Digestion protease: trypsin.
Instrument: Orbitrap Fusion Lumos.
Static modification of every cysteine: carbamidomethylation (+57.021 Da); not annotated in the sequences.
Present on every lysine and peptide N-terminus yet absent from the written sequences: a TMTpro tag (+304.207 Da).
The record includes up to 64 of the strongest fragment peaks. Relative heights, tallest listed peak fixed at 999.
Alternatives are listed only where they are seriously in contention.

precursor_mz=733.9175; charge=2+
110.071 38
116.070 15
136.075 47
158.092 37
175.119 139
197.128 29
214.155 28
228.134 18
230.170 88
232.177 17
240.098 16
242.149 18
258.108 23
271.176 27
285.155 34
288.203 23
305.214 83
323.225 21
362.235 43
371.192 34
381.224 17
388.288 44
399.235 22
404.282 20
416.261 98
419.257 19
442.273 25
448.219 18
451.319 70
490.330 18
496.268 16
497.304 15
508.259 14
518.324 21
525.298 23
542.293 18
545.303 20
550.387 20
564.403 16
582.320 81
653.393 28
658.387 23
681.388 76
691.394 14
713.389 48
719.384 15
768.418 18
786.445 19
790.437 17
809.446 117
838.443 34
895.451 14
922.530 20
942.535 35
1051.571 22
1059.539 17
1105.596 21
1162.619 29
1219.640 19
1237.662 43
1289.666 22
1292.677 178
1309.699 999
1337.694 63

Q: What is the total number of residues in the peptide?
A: The peptide has 10 residues.

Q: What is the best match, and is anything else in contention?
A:
  GYGVQIEQIR [near certain]

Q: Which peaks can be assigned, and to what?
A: imm. Y (136.075); y1-NH3 (158.092); y1 (175.119); y2-NH3 (271.176); int(GVQ) (285.155); y2 (288.203); tag ion (305.214); b1 (362.235); int(QIE) (371.192); y3-NH3 (399.235); y3 (416.261); int(YGVQ) (448.219); a2 (497.304); b2 (525.298); y4 (545.303); b3 (582.320); a4 (653.393); y5 (658.387); b4 (681.388); y6 (786.445); b5 (809.446); b6 (922.530); y8 (942.535); b7 (1051.571); y9 (1105.596)

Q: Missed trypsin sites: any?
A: Zero.

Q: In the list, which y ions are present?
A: y1, y2, y3, y4, y5, y6, y8 and y9.

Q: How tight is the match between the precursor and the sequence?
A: Taking 733.9180 as the calculated m/z, the error equals -0.6 ppm.